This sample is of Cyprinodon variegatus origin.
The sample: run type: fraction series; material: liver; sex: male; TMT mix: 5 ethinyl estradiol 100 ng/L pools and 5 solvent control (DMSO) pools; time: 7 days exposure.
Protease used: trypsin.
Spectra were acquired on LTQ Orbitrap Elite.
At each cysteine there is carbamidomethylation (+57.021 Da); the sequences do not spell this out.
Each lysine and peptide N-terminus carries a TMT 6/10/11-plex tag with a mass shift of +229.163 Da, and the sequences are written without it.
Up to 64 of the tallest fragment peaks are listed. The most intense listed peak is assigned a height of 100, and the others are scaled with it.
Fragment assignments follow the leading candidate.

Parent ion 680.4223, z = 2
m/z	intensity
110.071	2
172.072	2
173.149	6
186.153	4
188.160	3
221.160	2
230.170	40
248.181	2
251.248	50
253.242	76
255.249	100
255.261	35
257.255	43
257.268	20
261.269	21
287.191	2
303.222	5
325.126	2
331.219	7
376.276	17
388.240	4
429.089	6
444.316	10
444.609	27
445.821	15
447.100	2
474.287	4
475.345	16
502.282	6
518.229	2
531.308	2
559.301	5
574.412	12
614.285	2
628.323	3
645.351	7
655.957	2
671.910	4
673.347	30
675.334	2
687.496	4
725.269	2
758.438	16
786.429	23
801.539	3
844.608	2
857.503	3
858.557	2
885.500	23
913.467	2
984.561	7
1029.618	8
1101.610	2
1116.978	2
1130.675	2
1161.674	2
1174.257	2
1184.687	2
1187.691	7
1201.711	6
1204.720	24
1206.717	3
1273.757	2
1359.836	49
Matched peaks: {"y1": 376.28, "y2": 475.35, "y3": 574.41, "y4": 687.50, "y5": 801.54, "y6": 858.56, "y8": 1029.62, "b1": 331.22, "b2": 388.24, "b3": 502.28, "b4": 559.30, "b5": 673.35, "b6": 786.43, "b7": 885.50, "b8": 984.56, "a1": 303.22, "a3": 474.29, "a4": 531.31, "a5": 645.35, "a6": 758.44, "a7": 857.50, "p-NH3++": 671.91, "p": 1359.84, "tag ion": 230.17}
Best candidate: TGNGNIVVK (prob. 99%)
Formula: C54[13C]8H108N14[15N]2O17; Monoisotopic mass: 1358.8287 Da; Precursor error: +1.0 ppm; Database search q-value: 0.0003; Measured neutral mass: 1358.830 Da